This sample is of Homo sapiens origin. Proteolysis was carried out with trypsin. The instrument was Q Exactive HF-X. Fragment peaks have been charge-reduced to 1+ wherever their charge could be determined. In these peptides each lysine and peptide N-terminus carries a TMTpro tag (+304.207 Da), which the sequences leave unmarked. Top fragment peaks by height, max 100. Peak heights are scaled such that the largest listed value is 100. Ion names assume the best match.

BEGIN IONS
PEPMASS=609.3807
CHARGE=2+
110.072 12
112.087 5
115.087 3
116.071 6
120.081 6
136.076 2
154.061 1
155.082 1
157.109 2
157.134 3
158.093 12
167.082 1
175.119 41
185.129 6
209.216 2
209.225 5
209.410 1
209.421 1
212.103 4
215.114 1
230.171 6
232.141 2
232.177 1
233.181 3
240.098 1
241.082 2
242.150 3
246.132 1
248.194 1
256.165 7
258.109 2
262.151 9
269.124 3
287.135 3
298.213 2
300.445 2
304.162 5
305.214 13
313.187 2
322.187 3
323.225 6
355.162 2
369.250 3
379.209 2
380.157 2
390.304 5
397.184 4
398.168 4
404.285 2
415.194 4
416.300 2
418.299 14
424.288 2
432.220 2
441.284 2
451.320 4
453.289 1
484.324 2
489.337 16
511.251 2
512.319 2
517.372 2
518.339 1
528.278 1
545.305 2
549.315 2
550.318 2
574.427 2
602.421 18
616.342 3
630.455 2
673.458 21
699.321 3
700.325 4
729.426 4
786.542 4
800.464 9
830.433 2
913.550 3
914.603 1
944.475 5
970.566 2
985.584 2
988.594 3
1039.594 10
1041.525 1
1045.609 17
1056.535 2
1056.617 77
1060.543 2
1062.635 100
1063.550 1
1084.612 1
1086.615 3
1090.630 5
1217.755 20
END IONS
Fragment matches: 112.087 -> imm R-NH3, 157.109 -> y1-H2O, 158.093 -> y1-NH3, 175.119 -> y1, 256.165 -> internal-ALA, 287.135 -> y2-NH3, 298.213 -> internal-LAL, 304.162 -> y2, 305.214 -> cleaved tag, 313.187 -> internal-ALQ, 369.250 -> internal-ALAL, 390.304 -> a1, 415.194 -> y3-NH3, 418.299 -> b1, 432.220 -> y3, 489.337 -> b2, 528.278 -> y4-NH3, 545.305 -> y4, 574.427 -> a3, 602.421 -> b3, 616.342 -> y5, 673.458 -> b4, 729.426 -> y6, 786.542 -> b5, 800.464 -> y7, 914.603 -> b6, 1217.755 -> p
Shortlist: {"LALALQER": "99%"}
Elemental formula: C48[13C]7H97N13[15N]2O15
Error: +0.4 ppm
Matched intensity: 37%
Cleavages seen: 7 of 7
Source protein: Nesprin-1 (SYNE1, Q8NF91)
Precursor neutral mass: 1216.747 Da
Order not fixed by the main ion series: none